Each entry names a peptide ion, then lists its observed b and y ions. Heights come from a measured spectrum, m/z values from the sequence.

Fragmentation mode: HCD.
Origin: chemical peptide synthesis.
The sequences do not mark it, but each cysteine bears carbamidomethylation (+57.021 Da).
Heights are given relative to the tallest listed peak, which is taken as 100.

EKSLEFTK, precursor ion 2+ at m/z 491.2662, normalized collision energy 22
147.113 11 y1
248.160 8 y2
258.145 6 b2
345.177 4 b3
395.229 15 y3
426.745 24 y7 2+
458.261 2 b4
524.271 16 y4
587.304 2 b5
637.356 13 y5
724.388 100 y6
734.372 2 b6
835.420 5 b7

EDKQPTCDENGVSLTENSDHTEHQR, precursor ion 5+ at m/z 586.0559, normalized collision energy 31
175.119 7 y1
245.077 5 b2
303.178 5 y2
337.153 4 y8 3+
373.172 3 b3
404.196 5 y6 2+
440.236 9 y3
451.864 5 y11 3+
501.230 11 b4
505.226 6 y8 2+
562.247 31 y9 2+
569.279 4 y4
626.769 34 y10 2+
637.751 16 b11 2+
670.327 12 y5
677.293 100 y11 2+
733.835 23 y12 2+
777.351 83 y13 2+
807.386 9 y6
826.885 5 y14 2+
855.396 3 y15 2+
1009.445 3 y8
1123.488 4 y9

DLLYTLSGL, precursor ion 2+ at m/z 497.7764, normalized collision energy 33
132.102 100 y1
189.123 1 y2
229.118 15 b2
389.239 1 y4
766.435 17 y7
863.451 8 b8

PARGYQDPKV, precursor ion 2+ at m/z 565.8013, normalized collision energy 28
246.181 4 y2
343.234 53 y3
394.688 2 b7 2+
443.214 1 b8 2+
507.262 8 b9 2+
673.342 3 b6
788.369 100 b7
885.421 2 b8

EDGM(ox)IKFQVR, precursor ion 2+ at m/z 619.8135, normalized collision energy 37
175.119 30 y1
245.077 4 b2
274.187 10 y2
302.098 20 b3
339.208 9 y5 2+
395.750 5 y6 2+
402.246 22 y3
449.134 8 b4
469.268 2 y7 2+
497.779 12 y8 2+
549.314 95 y4
555.292 5 y9 2+
562.218 1 b5
677.409 100 y5
790.493 47 y6
837.381 1 b7
994.550 2 y8

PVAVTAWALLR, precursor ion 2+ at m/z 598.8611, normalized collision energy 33
175.119 13 y1
197.128 58 b2
268.166 70 b3
288.203 4 y2
367.234 14 b4
401.287 2 y3
468.282 3 b5
472.324 9 y4
658.404 19 y5
729.441 22 y6
830.488 68 y7
929.557 33 y8
1000.594 100 y9
1099.662 19 y10

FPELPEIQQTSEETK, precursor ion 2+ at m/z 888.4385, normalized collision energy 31
147.113 5 y1
245.128 34 b2
248.160 12 y2
374.171 78 b3
377.203 4 y3
487.255 30 b4
506.246 3 y4
584.308 1 b5
593.278 10 y5
645.315 18 y11 2+
694.325 14 y6
701.857 7 y12 2+
713.350 4 b6
766.378 2 y13 2+
814.904 8 y14 2+
822.384 10 y7
826.435 4 b7
950.443 14 y8
954.493 2 b8
1063.527 12 y9
1082.552 1 b9
1183.599 1 b10
1192.569 6 y10
1289.622 100 y11
1402.706 8 y12
1528.717 1 b13
1531.749 4 y13
1628.801 1 y14